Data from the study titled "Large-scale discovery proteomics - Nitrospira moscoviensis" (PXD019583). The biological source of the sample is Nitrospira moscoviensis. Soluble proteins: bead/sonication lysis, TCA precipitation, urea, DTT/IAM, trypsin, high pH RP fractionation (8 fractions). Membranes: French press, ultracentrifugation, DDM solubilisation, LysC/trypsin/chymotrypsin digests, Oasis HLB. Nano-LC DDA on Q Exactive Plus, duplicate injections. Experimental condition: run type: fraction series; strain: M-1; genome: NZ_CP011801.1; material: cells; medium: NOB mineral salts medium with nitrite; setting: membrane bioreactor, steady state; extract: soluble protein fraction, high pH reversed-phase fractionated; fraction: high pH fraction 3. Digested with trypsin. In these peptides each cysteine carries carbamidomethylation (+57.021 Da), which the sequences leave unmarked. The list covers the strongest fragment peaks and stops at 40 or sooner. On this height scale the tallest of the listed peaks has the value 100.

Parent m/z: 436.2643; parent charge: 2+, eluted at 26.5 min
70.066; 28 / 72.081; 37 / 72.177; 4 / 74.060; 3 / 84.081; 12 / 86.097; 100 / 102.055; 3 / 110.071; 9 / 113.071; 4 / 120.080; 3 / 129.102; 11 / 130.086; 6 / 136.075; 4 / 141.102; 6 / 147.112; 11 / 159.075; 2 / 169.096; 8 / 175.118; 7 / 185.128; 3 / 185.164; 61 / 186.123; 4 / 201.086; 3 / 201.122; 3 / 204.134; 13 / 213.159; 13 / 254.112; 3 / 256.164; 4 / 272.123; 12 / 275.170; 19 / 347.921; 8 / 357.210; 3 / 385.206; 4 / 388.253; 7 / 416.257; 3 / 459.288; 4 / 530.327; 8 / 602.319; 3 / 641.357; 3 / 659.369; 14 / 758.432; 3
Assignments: {"147.112": "y_1 +K", "204.134": "y_2 +G", "275.170": "y_3 +A", "388.253": "y_4 +L", "459.288": "y_5 +A", "530.327": "y_6 +A", "659.369": "y_7 +E", "758.432": "y_8 +V", "213.159": "b_2 +LV", "129.102": "y_1-H2O", "130.086": "y_1-NH3", "186.123": "y_2-H2O", "641.357": "y_7-H2O", "185.164": "a_2", "185.128": "int(AL)", "201.086": "int(EA)", "254.112": "int(EAA-H2O)", "256.164": "int(AAL)", "272.123": "int(EAA)", "385.206": "int(EAAL)", "72.081": "imm V", "84.081": "imm K-NH3", "86.097": "imm L/I", "102.055": "imm E"}
Best candidate: LVEAALAGK (99%)
Chemical formula: C39H70N10O12
Precursor mass error: -3.9 ppm
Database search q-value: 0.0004
Precursor neutral mass: 870.514 Da
Order not shown by the fragments: none